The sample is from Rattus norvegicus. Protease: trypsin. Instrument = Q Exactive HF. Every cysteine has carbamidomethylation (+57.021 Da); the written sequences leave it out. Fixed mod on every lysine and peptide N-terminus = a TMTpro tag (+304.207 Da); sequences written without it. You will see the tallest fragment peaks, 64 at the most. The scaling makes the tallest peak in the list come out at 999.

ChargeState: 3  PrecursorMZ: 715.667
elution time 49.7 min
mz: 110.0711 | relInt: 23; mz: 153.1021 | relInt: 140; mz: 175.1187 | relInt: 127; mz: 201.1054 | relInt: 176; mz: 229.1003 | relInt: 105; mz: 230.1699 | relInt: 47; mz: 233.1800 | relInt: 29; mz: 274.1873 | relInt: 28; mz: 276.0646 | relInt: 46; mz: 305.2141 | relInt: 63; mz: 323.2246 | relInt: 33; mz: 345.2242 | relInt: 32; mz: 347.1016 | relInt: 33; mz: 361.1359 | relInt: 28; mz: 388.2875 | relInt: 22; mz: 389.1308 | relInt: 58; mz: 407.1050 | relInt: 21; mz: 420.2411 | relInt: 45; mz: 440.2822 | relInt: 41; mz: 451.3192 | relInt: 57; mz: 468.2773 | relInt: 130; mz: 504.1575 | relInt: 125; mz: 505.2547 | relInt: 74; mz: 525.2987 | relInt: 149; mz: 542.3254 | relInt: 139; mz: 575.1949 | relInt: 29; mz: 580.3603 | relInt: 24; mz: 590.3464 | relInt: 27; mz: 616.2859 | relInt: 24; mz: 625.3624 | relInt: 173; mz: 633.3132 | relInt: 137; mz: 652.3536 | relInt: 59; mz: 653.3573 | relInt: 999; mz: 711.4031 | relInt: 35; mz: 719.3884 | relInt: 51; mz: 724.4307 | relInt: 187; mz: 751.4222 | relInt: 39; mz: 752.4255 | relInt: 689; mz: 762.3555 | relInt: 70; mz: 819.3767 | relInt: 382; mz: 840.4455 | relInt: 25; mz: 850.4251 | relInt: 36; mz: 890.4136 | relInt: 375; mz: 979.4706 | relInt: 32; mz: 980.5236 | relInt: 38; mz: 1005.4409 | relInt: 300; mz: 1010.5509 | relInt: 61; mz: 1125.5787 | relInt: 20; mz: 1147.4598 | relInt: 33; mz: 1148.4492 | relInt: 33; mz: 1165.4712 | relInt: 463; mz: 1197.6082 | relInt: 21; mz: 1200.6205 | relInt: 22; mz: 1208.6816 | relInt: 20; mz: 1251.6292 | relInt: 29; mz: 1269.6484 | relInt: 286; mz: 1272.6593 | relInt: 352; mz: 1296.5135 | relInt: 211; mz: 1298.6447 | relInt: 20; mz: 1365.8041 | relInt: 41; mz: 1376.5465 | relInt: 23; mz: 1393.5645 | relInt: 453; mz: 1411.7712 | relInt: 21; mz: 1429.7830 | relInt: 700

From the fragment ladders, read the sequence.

Converting the precursor at m/z 715.667 (3+) to neutral mass gives 2143.979 Da.

Starting from water plus a proton (19.018), the y series reads from the C-terminus:
y1 175.1187: +156.1009 = R
y2 274.1873: +99.0686 = V
y3 345.2242: +71.0369 = A
y4 505.2547: +160.0305 = C(+57.02)
y5 633.3132: +128.0585 = Q
y6 762.3555: +129.0423 = E
y7 819.3767: +57.0212 = G
y8 890.4136: +71.0369 = A
y9 1005.4409: +115.0273 = D
y10 1165.4712: +160.0303 = C(+57.02)
y11 1296.5135: +131.0423 = M
y12 1393.5645: +97.0510 = P
The whole peptide (MH+) lies 751.42 above the last y ion, matching a stretch that the mass alone does not identify

b ladder, read from the N-terminal end, beginning with a proton (1.007):
b1 468.2773: +467.2700 = Y with the terminal +304.21
b2 525.2987: +57.0214 = G
b3 653.3573: +128.0586 = Q
b4 752.4255: +99.0682 = V
b6 980.5236: +228.0981 = tentatively D + L/I, or E + V, or M + P, or N + N, order unknown

YGQVPMCDAGEQCAVR is the matched peptide, and its calculated mass is 2143.977 Da.

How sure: almost certain, 99%
Annotated peaks: y1 (175.1187), y2 (274.1873), y3 (345.2242), y4 (505.2547), y5 (633.3132), y6 (762.3555), y7 (819.3767), y8 (890.4136), y9 (1005.4409), y10 (1165.4712), y11 (1296.5135), y12 (1393.5645), b1 (468.2773), b2 (525.2987), b3 (653.3573), b4 (752.4255), b6 (980.5236), y5-NH3 (616.2859), y10-H2O (1147.4598), y10-NH3 (1148.4492), y12-NH3 (1376.5465), a1 (440.2822), a3 (625.3624), a4 (724.4307), PM-CO internal (201.1054), PM internal (229.1003), CD internal (276.0646), CDA internal (347.1016), PMC internal (389.1308), MCD internal (407.1050), PMCD internal (504.1575), PMCDA internal (575.1949), intact tag (305.2141)
Another precursor seems to contribute: DGLEMEK (2+), giving y1 (451.3192), y2 (580.3603), b3 (590.3464), y3 (711.4031), b4 (719.3884), y4 (840.4455), b5 (850.4251), b6 (979.4706), y6 (1010.5509)